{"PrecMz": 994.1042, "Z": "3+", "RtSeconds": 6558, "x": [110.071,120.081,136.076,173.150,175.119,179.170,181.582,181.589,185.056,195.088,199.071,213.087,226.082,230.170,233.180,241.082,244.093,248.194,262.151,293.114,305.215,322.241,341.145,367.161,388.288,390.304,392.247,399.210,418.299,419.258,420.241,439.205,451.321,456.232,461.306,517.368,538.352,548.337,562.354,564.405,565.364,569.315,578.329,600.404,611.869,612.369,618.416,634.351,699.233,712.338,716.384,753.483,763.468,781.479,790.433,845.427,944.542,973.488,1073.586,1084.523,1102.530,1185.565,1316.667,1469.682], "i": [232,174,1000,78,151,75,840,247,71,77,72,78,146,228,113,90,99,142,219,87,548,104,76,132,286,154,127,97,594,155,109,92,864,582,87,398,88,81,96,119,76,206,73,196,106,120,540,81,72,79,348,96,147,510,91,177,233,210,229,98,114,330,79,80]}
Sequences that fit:
1. [+304.2071]-IVTYYENEDS[+79.9663]VT[+79.9663]EQEFIGHSR (confidence 99%)
PTMs: a TMTpro tag on the N-terminus, phosphorylation on S10 and phosphorylation on T12 | Monoisotopic mass: 2979.2901 Da | Mass error: +0.2 ppm | Intensity explained: 61% | Cleavages seen: 16 of 20 | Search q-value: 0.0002 | Organism: Plasmodium falciparum | Observed mass: 2979.291 Da | Residues the ladder does not order: N7-E8, D9-T12
Peak assignments: imm(H) = 110.071 | imm(F) = 120.081 | imm(Y) = 136.076 | y1 = 175.119 | int GH = 195.088 | int EN-H2O = 226.082 | int EN = 244.093 | y2 = 262.151 | int YE = 293.114 | tag ion = 305.215 | a1 = 390.304 | y3 = 399.210 | b1 = 418.299 | y4-NH3 = 439.205 | y4 = 456.232 | b2 = 517.368 | y5 = 569.315 | b3-H2O = 600.404 | b3 = 618.416 | y6 = 716.384 | a4 = 753.483 | b4-H2O = 763.468 | b4 = 781.479 | y7 = 845.427 | b5 = 944.542 | y8 = 973.488 | b6 = 1073.586 | y9-H2O = 1084.523 | y9 = 1102.530 | y10-H3PO4 = 1185.565 | b8 = 1316.667

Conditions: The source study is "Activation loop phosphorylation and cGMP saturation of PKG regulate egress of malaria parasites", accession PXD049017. Sample organism: Plasmodium falciparum 3D7. Recorded for this sample: strain: 3D7; material: schizonts; treatment: compound 2 for 2 h then washout for 15 min; extract: phosphopeptides (SMOAC TiO2 and Fe-NTA), high pH reversed-phase fraction; tmt mix: PKG-GFP control, pkg T695A and pkg T695E lines (rapamycin treated), 3 biological x 2 technical replicates; fraction: 4. Proteolysis: trypsin. Spectra were acquired by HCD fragmentation; the instrument was Orbitrap Eclipse.